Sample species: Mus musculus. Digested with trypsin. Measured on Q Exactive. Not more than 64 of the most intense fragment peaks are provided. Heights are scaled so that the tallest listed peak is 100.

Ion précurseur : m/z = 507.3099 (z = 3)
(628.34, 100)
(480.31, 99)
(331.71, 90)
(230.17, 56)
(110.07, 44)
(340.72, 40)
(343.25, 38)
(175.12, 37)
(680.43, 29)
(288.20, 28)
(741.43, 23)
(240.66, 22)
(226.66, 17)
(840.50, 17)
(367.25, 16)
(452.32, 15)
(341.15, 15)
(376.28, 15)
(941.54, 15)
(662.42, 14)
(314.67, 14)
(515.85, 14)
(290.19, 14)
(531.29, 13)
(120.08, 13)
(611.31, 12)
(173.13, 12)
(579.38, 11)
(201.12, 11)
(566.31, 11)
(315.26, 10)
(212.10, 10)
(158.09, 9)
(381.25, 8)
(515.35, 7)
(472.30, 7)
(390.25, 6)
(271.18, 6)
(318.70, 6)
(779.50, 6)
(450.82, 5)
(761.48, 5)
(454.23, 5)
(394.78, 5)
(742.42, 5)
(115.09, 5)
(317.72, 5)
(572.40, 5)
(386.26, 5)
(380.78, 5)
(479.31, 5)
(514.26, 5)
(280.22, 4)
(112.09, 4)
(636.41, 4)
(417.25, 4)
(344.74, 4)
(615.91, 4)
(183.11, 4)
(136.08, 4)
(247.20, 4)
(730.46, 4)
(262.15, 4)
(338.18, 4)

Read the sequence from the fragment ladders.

Precursor record: m/z 507.3099 | charge 3+ | neutral mass 1518.908 Da.

y series, C-terminal residue first, counted from water plus a proton (19.018):
y1 175.12: +156.10 = R
y2 288.20: +113.08 = L/I
y3 417.25: +129.05 = E
y4 531.29: +114.04 = N
y5 628.34: +97.05 = P
y6 741.43: +113.09 = L/I
y7 840.50: +99.07 = V
y8 941.54: +101.04 = T
Interval from the last y ion to the full peptide (MH+): 578.38 = a gap, not read here

The b ions, taken from the N-terminus, build up from a proton (1.007):
b1 343.25: +342.24 = L/I with the terminal +229.16
b2 480.31: +137.06 = H
b3 579.38: +99.07 = V
b4 680.43: +101.05 = T
b5 779.50: +99.07 = V

Peptide: [+229.1629]-LHVTVLPNELR | calculated mass: 1518.909 Da. The masses do not tell L from I, so that choice is not read from the ladders.

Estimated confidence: 99%
Assignments:
628.34	y5
480.31	b2
331.71	b4-H2O++
230.17	cleaved tag
110.07	immonium H
340.72	b4++
343.25	b1
175.12	y1
680.43	b4
288.20	y2
741.43	y6
240.66	b2++
840.50	y7
452.32	a2
341.15	internal PNE
941.54	y8
662.42	b4-H2O
314.67	y5++
290.19	b3++
531.29	y4
611.31	y5-NH3
173.13	internal VT-CO
579.38	b3
201.12	internal VT
315.26	a1
212.10	internal PN
158.09	y1-NH3
381.25	b5-H2O++
390.25	b5++
271.18	y2-NH3
779.50	b5
761.48	b5-H2O
454.23	internal LPNE
514.26	y4-NH3
112.09	immonium R-NH3
417.25	y3
183.11	internal VT-H2O
338.18	internal HVT